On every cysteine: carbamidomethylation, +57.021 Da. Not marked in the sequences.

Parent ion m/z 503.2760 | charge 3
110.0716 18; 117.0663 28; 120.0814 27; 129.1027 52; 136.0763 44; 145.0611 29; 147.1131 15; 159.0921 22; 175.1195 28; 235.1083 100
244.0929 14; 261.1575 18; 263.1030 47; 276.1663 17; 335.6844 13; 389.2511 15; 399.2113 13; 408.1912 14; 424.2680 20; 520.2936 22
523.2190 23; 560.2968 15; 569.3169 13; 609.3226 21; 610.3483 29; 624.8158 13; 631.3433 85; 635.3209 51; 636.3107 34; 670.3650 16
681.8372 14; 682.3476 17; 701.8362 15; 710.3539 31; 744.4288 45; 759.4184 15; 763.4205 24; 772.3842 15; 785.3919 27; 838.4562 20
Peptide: RPGIWIDTGIHSR - 0.50; else RPGIWIDTGLHSR - 0.50
Neutral mass: 1506.806 Da
Assignments (best match): [(110.07, "immonium H"), (159.09, "immonium W"), (175.12, "y1"), (335.68, "y6 2+"), (399.21, "y3"), (424.27, "b4"), (569.32, "y5"), (610.35, "b5"), (670.37, "y6"), (785.39, "y7"), (838.46, "b7")]

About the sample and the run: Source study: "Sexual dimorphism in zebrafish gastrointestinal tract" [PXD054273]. Organism of origin: Danio rerio. Conditions of this sample: material: gastrointestinal tract. The protease used was trypsin. Fragmentation: HCD; instrument: Q Exactive HF.